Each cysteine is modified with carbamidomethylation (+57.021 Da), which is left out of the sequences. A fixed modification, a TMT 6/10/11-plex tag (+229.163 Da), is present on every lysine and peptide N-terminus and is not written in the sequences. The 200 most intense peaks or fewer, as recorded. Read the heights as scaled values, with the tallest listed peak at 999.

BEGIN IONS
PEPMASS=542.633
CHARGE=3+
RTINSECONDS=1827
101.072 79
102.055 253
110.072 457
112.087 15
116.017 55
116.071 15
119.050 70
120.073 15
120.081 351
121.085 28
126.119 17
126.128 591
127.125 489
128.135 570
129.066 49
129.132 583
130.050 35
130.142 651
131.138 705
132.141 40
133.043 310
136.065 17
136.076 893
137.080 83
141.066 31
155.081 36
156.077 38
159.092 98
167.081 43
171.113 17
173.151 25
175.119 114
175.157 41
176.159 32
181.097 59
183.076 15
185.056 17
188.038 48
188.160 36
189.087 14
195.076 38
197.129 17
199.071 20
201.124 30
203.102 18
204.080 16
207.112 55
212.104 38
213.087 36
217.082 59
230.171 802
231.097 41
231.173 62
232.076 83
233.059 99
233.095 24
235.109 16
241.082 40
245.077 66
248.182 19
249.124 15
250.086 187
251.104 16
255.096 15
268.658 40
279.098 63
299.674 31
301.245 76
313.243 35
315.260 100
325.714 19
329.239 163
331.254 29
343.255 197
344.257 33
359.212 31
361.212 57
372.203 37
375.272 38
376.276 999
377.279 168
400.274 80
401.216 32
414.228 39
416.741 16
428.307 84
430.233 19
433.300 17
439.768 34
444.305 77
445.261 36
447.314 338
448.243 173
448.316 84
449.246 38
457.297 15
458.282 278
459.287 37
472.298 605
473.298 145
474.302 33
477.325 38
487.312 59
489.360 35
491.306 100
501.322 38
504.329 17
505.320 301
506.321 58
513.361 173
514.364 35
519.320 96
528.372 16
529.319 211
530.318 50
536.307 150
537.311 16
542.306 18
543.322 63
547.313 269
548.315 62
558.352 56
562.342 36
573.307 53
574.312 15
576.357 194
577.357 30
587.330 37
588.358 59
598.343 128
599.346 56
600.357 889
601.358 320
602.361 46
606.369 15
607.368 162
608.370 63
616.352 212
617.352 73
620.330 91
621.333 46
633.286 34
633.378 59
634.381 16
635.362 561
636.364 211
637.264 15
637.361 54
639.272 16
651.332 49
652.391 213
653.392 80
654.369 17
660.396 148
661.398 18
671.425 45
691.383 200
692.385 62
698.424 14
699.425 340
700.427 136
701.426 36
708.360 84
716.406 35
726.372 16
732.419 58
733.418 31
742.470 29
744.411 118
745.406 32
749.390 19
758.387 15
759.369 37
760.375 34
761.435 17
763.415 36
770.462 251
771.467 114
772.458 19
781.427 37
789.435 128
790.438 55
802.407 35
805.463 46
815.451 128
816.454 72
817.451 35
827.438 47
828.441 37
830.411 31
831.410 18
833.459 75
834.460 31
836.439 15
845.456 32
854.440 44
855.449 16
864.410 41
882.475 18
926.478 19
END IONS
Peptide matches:
1) IDASQTEFEK: confident
Modifications: only the fixed ones
Chemical formula: C66[13C]8H118N14[15N]2O24
Protein: Protein transport protein Sec31A (SEC31A, O94979)
Position in protein: 462-471
Measured neutral mass: 1624.877 Da
Fragment ions: y1 +K = 376.276, y2 +E = 505.320, y3 +F = 652.391, y4 +E = 781.427, y5 +T = 882.475, b1 +I = 343.255, b2 +D = 458.282, b3 +A = 529.319, b4 +S = 616.352, b5 +Q = 744.411, b6 +T = 845.456, y2-H2O = 487.312, y3-H2O = 634.381, y3-NH3 = 635.362, y4-H2O = 763.415, b4-H2O = 598.343, a1 = 315.260, a3 = 501.322, a4 = 588.358, immonium Q = 101.072, immonium E = 102.055, immonium F = 120.081, tag ion = 230.171, reporter = 126.119, reporter = 126.128, reporter = 127.125, reporter = 128.135, reporter = 129.132, reporter = 130.142, reporter = 131.138, immonium F isotope = 121.085, reporter isotope = 132.141, tag ion isotope = 231.173, b1 isotope = 344.257, y1 isotope = 377.279, b2 isotope = 459.287, y2 isotope = 506.321, b3 isotope = 530.318, b4-H2O isotope = 599.346, b4 isotope = 617.352, y3-NH3 isotope = 636.364, y3 isotope = 653.392
Probably co-isolated: MSVIEEGDCK, charge 3, m/z 542.62; its peaks: b2 = 448.243, y2 = 536.307, b3 = 547.313, y3 = 651.332, b4 = 660.396, y4 = 708.360, b5 = 789.435

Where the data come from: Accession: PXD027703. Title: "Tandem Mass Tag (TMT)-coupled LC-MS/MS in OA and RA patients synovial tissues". Species sampled: Homo sapiens. Sample conditions: run type: fraction series; material: synovial tissue; mixed groups: rheumatoid arthritis pools and osteoarthritis pools; extract: high pH reversed-phase peptide fraction. The sample was digested using trypsin. Instrument = Q Exactive; fragmentation = HCD.